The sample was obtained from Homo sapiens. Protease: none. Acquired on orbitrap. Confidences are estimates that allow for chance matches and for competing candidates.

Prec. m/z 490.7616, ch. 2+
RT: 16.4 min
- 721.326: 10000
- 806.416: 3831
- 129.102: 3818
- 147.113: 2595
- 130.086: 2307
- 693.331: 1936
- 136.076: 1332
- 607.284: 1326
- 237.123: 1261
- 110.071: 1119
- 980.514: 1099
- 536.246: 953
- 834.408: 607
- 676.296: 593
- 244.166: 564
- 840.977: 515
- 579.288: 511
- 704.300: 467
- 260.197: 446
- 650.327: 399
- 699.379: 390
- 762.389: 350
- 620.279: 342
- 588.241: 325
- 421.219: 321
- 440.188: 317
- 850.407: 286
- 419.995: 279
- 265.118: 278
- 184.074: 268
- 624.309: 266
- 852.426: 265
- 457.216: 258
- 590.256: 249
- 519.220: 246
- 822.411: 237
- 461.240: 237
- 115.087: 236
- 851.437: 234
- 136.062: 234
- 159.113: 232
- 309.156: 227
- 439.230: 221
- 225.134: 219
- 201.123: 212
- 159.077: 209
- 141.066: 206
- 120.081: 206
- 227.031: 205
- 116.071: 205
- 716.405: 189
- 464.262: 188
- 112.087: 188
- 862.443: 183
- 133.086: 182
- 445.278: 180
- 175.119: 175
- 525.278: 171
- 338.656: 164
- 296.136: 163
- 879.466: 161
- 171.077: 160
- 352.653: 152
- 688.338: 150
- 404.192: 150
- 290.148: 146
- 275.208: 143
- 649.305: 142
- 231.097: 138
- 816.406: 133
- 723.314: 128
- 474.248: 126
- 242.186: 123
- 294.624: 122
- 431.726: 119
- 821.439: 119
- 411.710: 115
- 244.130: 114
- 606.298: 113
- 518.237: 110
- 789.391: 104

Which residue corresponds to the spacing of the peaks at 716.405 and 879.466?
The separation is 163.061, consistent with tyrosine (Y) at residue mass 163.063.

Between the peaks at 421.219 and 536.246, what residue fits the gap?
gap=115.027; residue=aspartate (D); residue mass=115.027

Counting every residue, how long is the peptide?
It has 8 residues.

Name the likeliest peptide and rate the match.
{"TYRDANIK": "firm, 99%"}

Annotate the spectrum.
mz,ion
147.113,y1 +K
260.197,y2 +I
445.278,y4 +AN
716.405,y6 +RD
879.466,y7 +Y
265.118,b2 +TY
421.219,b3 +R
536.246,b4 +D
607.284,b5 +A
721.326,b6 +N
834.408,b7 +I
129.102,y1-H2O
130.086,y1-NH3
242.186,y2-H2O
699.379,y6-NH3
862.443,y7-NH3
431.726,y7-NH3 2+
404.192,b3-NH3
518.237,b4-H2O
519.220,b4-NH3
590.256,b5-NH3
704.300,b6-NH3
352.653,b6-NH3 2+
816.406,b7-H2O
237.123,a2
579.288,a5
693.331,a6
806.416,a7
980.514,parent
457.216,RDAN internal
112.087,R-NH3 immonium
136.076,Y immonium

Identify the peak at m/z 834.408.
m/z 834.408 is assigned as b7, that is, the first 7 residues (TYRDANI), charge 1+.